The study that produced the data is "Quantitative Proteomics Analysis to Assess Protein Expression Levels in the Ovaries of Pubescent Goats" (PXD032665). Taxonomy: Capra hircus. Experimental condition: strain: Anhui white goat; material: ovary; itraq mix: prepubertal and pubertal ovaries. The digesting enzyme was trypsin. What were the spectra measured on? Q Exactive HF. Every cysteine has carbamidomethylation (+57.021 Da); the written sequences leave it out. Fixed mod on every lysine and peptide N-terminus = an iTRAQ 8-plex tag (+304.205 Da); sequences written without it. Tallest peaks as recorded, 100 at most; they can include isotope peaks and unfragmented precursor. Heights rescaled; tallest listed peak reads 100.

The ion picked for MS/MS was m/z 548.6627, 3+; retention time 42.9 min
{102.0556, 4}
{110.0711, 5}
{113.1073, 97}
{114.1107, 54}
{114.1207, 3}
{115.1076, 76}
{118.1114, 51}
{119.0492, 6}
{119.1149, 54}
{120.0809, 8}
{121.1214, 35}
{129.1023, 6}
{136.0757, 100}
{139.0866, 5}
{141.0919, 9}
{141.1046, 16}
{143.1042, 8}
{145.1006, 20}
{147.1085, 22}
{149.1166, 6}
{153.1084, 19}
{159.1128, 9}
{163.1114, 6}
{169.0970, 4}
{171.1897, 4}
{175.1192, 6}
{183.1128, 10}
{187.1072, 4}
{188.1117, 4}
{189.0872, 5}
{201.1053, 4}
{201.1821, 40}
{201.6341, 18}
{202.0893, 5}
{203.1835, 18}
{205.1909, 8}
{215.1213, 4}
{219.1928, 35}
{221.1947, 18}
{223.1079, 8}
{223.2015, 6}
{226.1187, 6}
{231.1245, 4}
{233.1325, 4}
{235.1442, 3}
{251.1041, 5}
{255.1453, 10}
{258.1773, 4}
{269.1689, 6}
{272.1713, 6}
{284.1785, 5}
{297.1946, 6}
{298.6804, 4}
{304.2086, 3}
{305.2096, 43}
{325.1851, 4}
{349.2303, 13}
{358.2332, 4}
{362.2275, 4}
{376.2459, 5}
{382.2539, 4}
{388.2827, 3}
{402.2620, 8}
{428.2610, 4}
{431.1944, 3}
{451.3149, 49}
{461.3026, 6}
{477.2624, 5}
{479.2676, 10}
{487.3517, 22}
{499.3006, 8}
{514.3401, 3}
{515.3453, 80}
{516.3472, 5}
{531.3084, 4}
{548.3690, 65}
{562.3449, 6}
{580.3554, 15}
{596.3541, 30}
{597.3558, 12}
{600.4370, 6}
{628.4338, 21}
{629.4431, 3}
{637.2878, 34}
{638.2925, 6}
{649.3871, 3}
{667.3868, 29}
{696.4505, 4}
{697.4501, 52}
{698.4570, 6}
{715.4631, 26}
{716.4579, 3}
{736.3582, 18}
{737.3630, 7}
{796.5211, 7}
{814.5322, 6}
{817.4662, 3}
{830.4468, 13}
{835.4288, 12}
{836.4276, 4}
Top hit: PLISVYSEK
Confidence: confident
Formula: C62[13C]14H126N16[15N]2O21 | Mass error: -5.6 ppm | Bonds covered: 8 of 8 | Residues whose order the peaks leave open: none
Identified fragments: 451.3149 = y1, 580.3554 = y2, 667.3868 = y3, 830.4468 = y4, 402.2620 = b1, 515.3453 = b2, 628.4338 = b3, 715.4631 = b4, 814.5322 = b5, 562.3449 = y2-H2O, 697.4501 = b4-H2O, 796.5211 = b5-H2O, 487.3517 = a2, 600.4370 = a3, 102.0556 = Imm-E, 136.0757 = Imm-Y, 305.2096 = cleaved tag, 113.1073 = reporter, 114.1107 = reporter, 114.1207 = reporter, 115.1076 = reporter, 118.1114 = reporter, 119.1149 = reporter, 121.1214 = reporter, 516.3472 = b2 iso1, 629.4431 = b3 iso1, 698.4570 = b4-H2O iso1